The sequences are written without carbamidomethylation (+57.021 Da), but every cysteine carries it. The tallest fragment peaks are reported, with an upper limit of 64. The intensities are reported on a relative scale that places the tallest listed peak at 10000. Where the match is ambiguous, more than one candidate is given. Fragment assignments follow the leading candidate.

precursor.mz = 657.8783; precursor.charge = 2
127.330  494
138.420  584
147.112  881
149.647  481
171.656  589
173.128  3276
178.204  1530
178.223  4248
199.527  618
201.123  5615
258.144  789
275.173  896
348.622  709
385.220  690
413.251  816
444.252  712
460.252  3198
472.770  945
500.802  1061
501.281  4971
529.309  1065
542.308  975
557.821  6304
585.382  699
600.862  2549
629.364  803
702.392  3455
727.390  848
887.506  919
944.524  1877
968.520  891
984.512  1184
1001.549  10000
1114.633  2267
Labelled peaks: 1001.549 is y7 | 557.821 is y8(2+) | 201.123 is b2 | 501.281 is y7(2+) | 702.392 is y5 | 173.128 is a2 | 460.252 is y4 | 1114.633 is y8 | 944.524 is y6 | 984.512 is y7-17 | 542.308 is int(GK(gg)K(gg)) | 472.770 is y6(2+) | 275.173 is y2 | 147.112 is y1 | 413.251 is int(IGK(gg)) | 258.144 is y2-17 | 385.220 is y3-18
Rank 1: SLIGK(gg)K(gg)GQQK (prob. 90%)
Calculated mass: 1313.7415 Da
Mass error: +0.4 ppm
Share of listed intensity explained: 72%
Bond coverage: 7 of 9
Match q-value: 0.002
Residues whose order the peaks leave open: S1-L2, G7-Q8

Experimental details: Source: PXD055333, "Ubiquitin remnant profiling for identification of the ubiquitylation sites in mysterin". The sample is from Homo sapiens. Peptides were produced with trypsin as the protease. MS/MS on Orbitrap Fusion Lumos, fragmentation by HCD.